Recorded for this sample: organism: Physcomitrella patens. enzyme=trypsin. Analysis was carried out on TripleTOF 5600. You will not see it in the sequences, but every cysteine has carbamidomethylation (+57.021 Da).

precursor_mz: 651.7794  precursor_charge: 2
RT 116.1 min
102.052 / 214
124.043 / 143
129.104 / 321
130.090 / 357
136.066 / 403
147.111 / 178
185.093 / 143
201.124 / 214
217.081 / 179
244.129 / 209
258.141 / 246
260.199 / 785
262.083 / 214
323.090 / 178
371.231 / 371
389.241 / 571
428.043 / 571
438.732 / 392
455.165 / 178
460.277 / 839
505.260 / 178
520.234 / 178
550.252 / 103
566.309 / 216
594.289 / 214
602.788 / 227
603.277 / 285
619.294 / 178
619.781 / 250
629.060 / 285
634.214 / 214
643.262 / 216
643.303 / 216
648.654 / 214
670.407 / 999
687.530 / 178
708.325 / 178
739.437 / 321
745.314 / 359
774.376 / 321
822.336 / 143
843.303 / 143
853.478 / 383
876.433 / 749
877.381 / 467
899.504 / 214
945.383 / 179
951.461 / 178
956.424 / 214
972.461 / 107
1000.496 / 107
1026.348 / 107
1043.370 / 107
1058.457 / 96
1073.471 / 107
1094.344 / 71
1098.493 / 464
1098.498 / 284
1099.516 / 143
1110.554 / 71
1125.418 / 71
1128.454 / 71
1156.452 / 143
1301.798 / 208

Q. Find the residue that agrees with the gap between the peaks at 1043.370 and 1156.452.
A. The gap comes to 113.082. The residue that fits is leucine or isoleucine (L/I), residue mass 113.084.

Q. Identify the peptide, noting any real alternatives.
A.
1. GM[Oxidation]M[Oxidation]NS[Phospho]PIAELK: very high

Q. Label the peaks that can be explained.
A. y1 at 147.111; y2 at 260.199; y3 at 389.241; y4 at 460.277; y6 at 670.407; y8 at 951.461; y9 at 1098.493; b9 at 1043.370; b10 at 1156.452; y1-18 at 129.104; y3-18 at 371.231; y7-98 at 739.437; y8-98 at 853.478; y9-98 at 1000.496; b7-98 at 745.314; b9-98 at 945.383; b9-17 at 1026.348; b10-98 at 1058.457; a10 at 1128.454; precursor-98(2+) at 602.788; precursor-64(2+) at 619.781; precursor-17(2+) at 643.262